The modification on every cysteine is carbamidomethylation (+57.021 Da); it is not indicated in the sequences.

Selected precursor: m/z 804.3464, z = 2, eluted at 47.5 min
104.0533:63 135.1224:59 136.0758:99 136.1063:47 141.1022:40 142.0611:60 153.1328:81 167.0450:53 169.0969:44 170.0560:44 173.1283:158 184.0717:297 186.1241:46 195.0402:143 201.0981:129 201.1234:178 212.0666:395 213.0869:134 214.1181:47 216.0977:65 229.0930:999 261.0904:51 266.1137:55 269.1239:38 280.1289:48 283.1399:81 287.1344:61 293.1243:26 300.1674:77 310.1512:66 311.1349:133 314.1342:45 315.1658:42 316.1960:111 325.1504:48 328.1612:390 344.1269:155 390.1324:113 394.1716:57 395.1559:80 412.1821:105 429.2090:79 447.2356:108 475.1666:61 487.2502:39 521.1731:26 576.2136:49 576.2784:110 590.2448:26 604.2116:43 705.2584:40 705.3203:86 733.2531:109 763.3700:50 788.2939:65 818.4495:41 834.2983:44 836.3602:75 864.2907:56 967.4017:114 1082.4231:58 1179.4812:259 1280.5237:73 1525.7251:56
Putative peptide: NNVTPDMMEEMYK[Label:13C(6)] [firm, 99%]
Mods: a heavy SILAC label on K13; Error: +0.6 ppm; Protein match: Large ribosomal subunit protein uL18 (Rpl5, P47962); Location: 229-241; Neutral mass: 1606.678 Da; Residues whose order the peaks leave open: none
Interpreted peaks: 104.0533 immonium M, 135.1224 y1-18, 136.0758 immonium Y, 136.1063 y1-17, 153.1328 y1, 173.1283 int(VT-28), 186.1241 int(NV-28), 201.0981 a2, 201.1234 int(VT), 212.0666 b2-17, 213.0869 int(PD), 214.1181 int(NV), 229.0930 b2, 261.0904 int(ME), 300.1674 a3, 310.1512 b3-18, 311.1349 b3-17, 314.1342 int(TPD), 315.1658 int(NVT), 316.1960 y2, 328.1612 b3, 344.1269 int(PDM), 390.1324 int(MEE), 412.1821 b4-17, 429.2090 b4, 447.2356 y3, 475.1666 int(PDMM), 521.1731 int(MMEE), 576.2784 y4, 590.2448 y9(2+), 604.2116 int(PDMME), 705.3203 y5, 733.2531 int(PDMMEE), 836.3602 y6, 967.4017 y7, 1082.4231 y8, 1179.4812 y9, 1280.5237 y10

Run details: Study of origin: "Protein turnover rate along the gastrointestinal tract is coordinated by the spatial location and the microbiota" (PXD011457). Organism(s): Mus musculus. Recorded for this sample: treatment: germ-free. Proteins were digested with trypsin. The method of fragmentation was HCD.